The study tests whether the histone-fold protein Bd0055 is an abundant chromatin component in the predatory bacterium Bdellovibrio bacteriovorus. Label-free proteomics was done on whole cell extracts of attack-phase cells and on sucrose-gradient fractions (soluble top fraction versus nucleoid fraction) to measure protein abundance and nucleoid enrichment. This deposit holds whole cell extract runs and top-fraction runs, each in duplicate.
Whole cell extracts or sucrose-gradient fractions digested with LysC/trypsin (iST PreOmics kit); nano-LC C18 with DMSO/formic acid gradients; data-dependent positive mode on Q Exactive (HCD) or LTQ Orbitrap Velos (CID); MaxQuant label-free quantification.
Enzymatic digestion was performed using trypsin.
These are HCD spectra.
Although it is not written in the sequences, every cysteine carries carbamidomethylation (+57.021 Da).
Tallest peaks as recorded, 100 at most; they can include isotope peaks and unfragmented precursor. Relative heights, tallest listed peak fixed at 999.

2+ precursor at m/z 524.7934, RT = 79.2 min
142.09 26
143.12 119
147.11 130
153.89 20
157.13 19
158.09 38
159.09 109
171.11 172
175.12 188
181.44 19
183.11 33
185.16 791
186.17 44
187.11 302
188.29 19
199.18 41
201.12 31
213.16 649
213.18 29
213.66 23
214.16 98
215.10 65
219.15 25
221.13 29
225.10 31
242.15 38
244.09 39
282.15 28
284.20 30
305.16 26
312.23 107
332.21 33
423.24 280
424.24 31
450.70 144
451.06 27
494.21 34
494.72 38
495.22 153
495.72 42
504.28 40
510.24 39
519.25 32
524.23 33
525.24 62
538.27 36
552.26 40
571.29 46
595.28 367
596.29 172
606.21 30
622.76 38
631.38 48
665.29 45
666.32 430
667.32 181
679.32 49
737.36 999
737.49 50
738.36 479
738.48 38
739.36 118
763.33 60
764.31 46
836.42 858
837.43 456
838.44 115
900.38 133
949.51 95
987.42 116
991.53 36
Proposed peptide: VLVAAGDTFR
Chance of being right: 0.99
PTMs: none; Molecular formula: C47H77N13O14; Precursor mass error: +0.9 ppm; Explained intensity: 74%; Source protein: Signal recognition particle receptor FtsY (ftsY, A0A1Z3NAD6); Position in protein: 232-241; Protein's organism: Bdellovibrio bacteriovorus
Peak assignments:
143.12 internal VA-CO
158.09 y1-NH3
171.11 internal VA
175.12 y1
185.16 a2
186.17 a2+i
213.16 b2
214.16 b2+i
242.15 internal VAA
244.09 internal AGD
284.20 internal LVA
305.16 y2-NH3
312.23 b3
423.24 y3
424.24 y3+i
538.27 y4
595.28 y5
596.29 y5+i
666.32 y6
667.32 y6+i
737.36 y7
738.36 y7+i
739.36 y7+2i
836.42 y8
837.43 y8+i
838.44 y8+2i
949.51 y9